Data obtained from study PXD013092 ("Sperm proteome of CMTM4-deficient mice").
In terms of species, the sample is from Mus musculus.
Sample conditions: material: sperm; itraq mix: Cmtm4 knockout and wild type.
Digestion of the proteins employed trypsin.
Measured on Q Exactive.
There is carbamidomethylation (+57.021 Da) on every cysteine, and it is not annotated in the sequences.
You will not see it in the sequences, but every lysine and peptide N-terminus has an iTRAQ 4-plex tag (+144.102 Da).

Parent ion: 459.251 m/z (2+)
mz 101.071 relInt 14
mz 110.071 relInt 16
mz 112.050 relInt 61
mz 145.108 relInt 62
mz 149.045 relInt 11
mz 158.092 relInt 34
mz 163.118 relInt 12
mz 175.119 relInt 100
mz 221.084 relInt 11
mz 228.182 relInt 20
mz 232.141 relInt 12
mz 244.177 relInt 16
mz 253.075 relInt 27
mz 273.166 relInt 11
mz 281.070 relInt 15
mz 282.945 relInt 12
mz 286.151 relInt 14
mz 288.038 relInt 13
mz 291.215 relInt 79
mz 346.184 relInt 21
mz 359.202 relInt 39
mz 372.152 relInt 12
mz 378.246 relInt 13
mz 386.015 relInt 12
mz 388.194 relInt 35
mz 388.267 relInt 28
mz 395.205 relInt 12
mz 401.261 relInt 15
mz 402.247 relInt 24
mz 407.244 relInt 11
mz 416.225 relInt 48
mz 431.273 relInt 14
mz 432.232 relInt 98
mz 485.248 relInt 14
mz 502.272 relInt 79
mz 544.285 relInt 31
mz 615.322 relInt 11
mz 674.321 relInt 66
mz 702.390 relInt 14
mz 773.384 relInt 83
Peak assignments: 175.119 (y1), 502.272 (y4), 674.321 (y6), 244.177 (b1), 416.225 (b3), 544.285 (b4), 615.322 (b5), 158.092 (y1-17), 286.151 (y2-17), 485.248 (y4-17), 372.152 (internal GDQA), 101.071 (imm Q), 145.108 (cleaved tag)
Suggested sequence: VGDQAQR (high, 95%)
Mods: only the fixed ones | Intensity explained: 41% | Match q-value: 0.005 | Residues the ladder does not order: G2-D3